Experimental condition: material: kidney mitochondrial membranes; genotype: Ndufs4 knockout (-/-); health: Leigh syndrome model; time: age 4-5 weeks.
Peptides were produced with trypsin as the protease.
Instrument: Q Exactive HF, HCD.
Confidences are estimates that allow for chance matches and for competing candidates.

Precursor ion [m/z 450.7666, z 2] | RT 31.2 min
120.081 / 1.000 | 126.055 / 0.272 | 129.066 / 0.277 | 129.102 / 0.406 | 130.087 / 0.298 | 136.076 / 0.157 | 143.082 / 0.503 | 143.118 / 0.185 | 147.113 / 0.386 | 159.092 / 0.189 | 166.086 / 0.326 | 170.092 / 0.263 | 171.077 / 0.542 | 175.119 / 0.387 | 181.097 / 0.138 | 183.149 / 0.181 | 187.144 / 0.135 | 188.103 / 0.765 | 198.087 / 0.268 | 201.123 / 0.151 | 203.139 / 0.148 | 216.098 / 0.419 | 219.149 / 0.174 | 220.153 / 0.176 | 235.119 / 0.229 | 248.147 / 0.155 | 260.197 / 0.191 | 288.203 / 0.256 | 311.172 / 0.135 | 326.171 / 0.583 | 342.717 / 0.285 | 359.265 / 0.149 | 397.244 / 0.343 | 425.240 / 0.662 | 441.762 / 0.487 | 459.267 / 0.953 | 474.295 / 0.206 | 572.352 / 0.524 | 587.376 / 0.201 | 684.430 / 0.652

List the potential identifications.
QSLLGNIR
How sure: secure

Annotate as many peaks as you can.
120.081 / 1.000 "none" | 126.055 / 0.272 "none" | 129.066 / 0.277 "none" | 129.102 / 0.406 "none" | 130.087 / 0.298 "none" | 136.076 / 0.157 "none" | 143.082 / 0.503 "none" | 143.118 / 0.185 "none" | 147.113 / 0.386 "none" | 159.092 / 0.189 "none" | 166.086 / 0.326 "none" | 170.092 / 0.263 "none" | 171.077 / 0.542 "none" | 175.119 / 0.387 "y1" | 181.097 / 0.138 "none" | 183.149 / 0.181 "none" | 187.144 / 0.135 "none" | 188.103 / 0.765 "a2" | 198.087 / 0.268 "b2-H2O" | 201.123 / 0.151 "none" | 203.139 / 0.148 "none" | 216.098 / 0.419 "b2" | 219.149 / 0.174 "none" | 220.153 / 0.176 "none" | 235.119 / 0.229 "none" | 248.147 / 0.155 "none" | 260.197 / 0.191 "none" | 288.203 / 0.256 "y2" | 311.172 / 0.135 "b3-H2O" | 326.171 / 0.583 "none" | 342.717 / 0.285 "none" | 359.265 / 0.149 "none" | 397.244 / 0.343 "none" | 425.240 / 0.662 "b4-NH3" | 441.762 / 0.487 "prec-H2O++" | 459.267 / 0.953 "y4" | 474.295 / 0.206 "none" | 572.352 / 0.524 "y5" | 587.376 / 0.201 "none" | 684.430 / 0.652 "none"

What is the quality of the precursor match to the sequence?
Calculated m/z 450.7667 implies an error of -0.2 ppm.

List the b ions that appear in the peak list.
b2.